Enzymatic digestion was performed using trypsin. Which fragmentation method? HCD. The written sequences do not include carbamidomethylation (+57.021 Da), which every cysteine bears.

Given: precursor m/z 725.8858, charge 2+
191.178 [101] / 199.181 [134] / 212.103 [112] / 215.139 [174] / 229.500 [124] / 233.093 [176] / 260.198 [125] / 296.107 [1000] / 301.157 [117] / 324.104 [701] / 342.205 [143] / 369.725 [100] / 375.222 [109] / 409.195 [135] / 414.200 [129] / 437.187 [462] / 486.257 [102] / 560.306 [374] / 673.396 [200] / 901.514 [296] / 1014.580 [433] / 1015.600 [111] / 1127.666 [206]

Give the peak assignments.
260.198	y(2)
296.107	a(2)
324.104	b(2)
342.205	internal ILD
375.222	y(3)
409.195	a(3)
414.200	internal IGQD
437.187	b(3)
486.257	y(4)-NH3
560.306	y(5)
673.396	y(6)
901.514	y(8)
1014.580	y(9)
1127.666	y(10)

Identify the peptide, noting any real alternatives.
CYILDLIGQDIK, 99%